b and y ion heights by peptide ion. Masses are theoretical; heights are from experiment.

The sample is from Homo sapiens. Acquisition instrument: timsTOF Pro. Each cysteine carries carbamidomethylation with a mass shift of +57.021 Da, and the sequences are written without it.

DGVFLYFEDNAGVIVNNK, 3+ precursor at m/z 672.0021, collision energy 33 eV
```
(261.156 365) <y2>
(272.124 999) <b3>
(294.179 217) <y5++>
(375.199 756) <y3>
(419.193 213) <b4>
(474.267 673) <y4>
(532.277 326) <b5>
(587.351 582) <y5>
(686.420 330) <y6>
(695.340 43) <b6>
(743.441 282) <y7>
(814.478 269) <y8>
(842.408 104) <b7>
(928.521 100) <y9>
(971.451 43) <b8>
(1043.548 200) <y10>
(1086.478 56) <b9>
(1172.591 43) <y11>
(1200.521 43) <b10>
```

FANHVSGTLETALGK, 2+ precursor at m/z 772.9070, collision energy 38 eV
```
(204.134 394) <y2>
(317.218 61) <y3>
(333.156 61) <b3>
(388.255 67) <y4>
(470.215 999) <b4>
(489.303 363) <y5>
(569.283 551) <b5>
(618.346 424) <y6>
(656.315 497) <b6>
(713.337 206) <b7>
(731.430 236) <y7>
(814.384 315) <b8>
(832.477 73) <y8>
(889.499 618) <y9>
(976.531 490) <y10>
(1056.511 61) <b10>
(1075.599 484) <y11>
(1212.658 151) <y12>
(1228.596 260) <b12>
(1326.701 61) <y13>
(1398.701 139) <b14>
```

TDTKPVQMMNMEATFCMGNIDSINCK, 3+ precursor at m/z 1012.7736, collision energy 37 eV
```
(307.143 121) <y2>
(421.186 758) <y3>
(451.226 560) <b8++>
(534.270 428) <y4>
(543.277 450) <b5>
(573.768 143) <b10++>
(621.302 626) <y5>
(639.288 582) <b11++>
(656.278 527) <y11++>
(729.812 615) <y12++>
(736.329 450) <y6>
(739.328 318) <b13++>
(770.404 143) <b7>
(780.336 680) <y13++>
(789.852 812) <b14++>
(815.855 285) <y14++>
(849.413 527) <y7>
(901.445 132) <b8>
(943.401 241) <b16++>
(963.456 604) <y8>
(1002.918 406) <y17++>
(1008.921 373) <b17++>
(1020.478 351) <y9>
(1032.485 274) <b9>
(1037.432 318) <b18++>
(1094.454 340) <b19++>
(1150.996 736) <b20++>
(1151.518 220) <y10>
(1208.509 999) <b21++>
(1252.025 538) <b22++>
(1277.569 318) <b11>
(1308.567 230) <b23++>
(1311.549 516) <y11>
(1406.611 768) <b12>
(1410.619 143) <y24++>
(1559.665 494) <y13>
```